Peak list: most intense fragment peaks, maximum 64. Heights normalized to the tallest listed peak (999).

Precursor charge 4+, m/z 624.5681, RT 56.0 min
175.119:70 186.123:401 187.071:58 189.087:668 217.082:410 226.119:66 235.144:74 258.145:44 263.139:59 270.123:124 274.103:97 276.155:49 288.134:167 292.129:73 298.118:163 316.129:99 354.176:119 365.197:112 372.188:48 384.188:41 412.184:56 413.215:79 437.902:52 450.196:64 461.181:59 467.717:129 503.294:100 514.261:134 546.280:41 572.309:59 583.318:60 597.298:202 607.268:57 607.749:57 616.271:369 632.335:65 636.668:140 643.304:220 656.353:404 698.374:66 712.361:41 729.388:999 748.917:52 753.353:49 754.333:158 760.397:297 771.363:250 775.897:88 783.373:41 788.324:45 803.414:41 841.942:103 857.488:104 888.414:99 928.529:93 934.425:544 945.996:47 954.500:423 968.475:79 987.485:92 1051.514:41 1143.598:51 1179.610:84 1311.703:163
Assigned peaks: y1 (175.119), GK internal (186.123), EG internal (187.071), a2 (189.087), b2 (217.082), PQ internal (226.119), b3 (274.103), y6²⁺ (365.197), GEGK internal (372.188), PASQ internal (384.188), PQGE internal (412.184), y12³⁺ (437.902), y4 (503.294), y10²⁺ (572.309), PASQAK internal (583.318), PQGEGK internal (597.298), y5 (632.335), y18³⁺ (636.668), y12²⁺ (656.353), y20³⁺ (698.374), y6-NH3 (712.361), y6 (729.388), y14²⁺ (748.917), y22³⁺ (760.397), y23³⁺ (803.414), y16²⁺ (841.942), y7 (857.488), y18²⁺ (954.500), y12 (1311.703)
Assignment: SEGEGKPQGEGKPASQAKPESQLR - high
Mods: none
Chemical formula: C103H171N33O39
Precursor mass error: +0.8 ppm
Matched intensity: 58%
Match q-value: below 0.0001
Precursor neutral mass: 2494.243 Da
Probable co-eluting peptide: EWYQETHEK (2+), giving y2 (276.155), b2 (316.129), y3 (413.215), y4 (514.261), y5 (643.304), y6 (771.363), y7 (934.425)

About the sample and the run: Organisms in this study: Macaca mulatta and Rattus norvegicus. The sample: material: dorsolateral prefrontal cortex; time: 25.3 years of age; age group: aged; extract: heat-stable fraction, total lysate (unenriched). Digestion of the proteins employed trypsin. Acquisition instrument: Q Exactive.